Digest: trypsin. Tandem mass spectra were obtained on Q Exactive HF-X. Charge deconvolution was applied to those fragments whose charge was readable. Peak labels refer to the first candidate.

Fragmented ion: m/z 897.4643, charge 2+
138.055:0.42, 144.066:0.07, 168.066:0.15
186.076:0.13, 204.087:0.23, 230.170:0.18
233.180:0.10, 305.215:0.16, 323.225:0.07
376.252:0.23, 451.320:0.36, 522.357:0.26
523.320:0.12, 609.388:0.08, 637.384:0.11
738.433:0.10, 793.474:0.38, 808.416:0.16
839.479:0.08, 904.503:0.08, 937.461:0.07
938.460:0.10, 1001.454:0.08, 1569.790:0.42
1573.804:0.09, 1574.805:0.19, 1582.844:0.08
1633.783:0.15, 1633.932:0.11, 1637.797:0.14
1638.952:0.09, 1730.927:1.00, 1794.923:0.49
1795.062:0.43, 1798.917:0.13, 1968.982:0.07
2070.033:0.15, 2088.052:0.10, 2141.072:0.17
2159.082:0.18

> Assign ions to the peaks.
793.474  y5
451.320  y1
522.357  y2
376.252  b1
305.215  cleaved tag
808.416  b5-64
523.320  b2
609.388  y3
904.503  y6-18
1001.454  b6
937.461  b6-64

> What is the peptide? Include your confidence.
(tmtpro)-AFSM(ox)DEPSSAK(tmtpro)
How sure: very high

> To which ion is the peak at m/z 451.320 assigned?
mz=451.320; ion=y1; description=the last residue (K), charge 1+

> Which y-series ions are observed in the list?
y1, y2, y3 and y5.

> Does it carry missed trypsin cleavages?
None.